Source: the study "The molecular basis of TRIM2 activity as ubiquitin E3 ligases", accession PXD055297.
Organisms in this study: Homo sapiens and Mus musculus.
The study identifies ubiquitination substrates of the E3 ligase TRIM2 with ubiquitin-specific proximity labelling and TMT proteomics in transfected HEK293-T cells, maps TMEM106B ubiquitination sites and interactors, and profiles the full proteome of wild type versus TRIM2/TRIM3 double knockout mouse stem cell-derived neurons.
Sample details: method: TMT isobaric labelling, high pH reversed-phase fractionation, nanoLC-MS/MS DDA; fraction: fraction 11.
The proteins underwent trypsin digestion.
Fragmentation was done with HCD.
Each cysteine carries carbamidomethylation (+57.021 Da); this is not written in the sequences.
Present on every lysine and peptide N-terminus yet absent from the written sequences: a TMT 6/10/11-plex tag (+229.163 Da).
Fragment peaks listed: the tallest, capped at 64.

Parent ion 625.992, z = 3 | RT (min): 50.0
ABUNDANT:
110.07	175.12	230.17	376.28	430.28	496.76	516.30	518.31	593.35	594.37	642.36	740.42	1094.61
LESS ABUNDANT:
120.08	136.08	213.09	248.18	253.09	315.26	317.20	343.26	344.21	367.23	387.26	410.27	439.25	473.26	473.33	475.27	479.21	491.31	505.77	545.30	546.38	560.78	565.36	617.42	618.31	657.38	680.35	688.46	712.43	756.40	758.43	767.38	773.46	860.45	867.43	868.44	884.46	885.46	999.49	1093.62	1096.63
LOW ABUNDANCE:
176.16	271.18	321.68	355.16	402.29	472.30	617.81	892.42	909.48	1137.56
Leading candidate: SIYFHDQNPDAALR (99%)
PTMs: only the fixed ones
Chemical formula: C81[13C]4H127N22[15N]O25
Intensity explained: 56%
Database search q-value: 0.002
Protein: Coatomer subunit epsilon (Cope, O89079)
Measured neutral mass: 1874.954 Da
Residues whose order the peaks leave open: D10-L13
Fragment assignments: 110.07: imm H, 120.08: imm F, 136.08: imm Y, 175.12: y1, 213.09: internal PD, 230.17: tag ion, 253.09: internal HD, 271.18: y2-17, 317.20: b1, 321.68: y6^2+, 355.16: internal PDAA, 402.29: a2, 430.28: b2, 439.25: b5^2+, 496.76: b6^2+, 545.30: y5, 565.36: a3, 593.35: b3, 617.81: b8^2+, 642.36: y6, 712.43: a4, 740.42: b4, 756.40: y7, 867.43: y8-17, 868.44: y8-17 isotope, 884.46: y8, 999.49: y9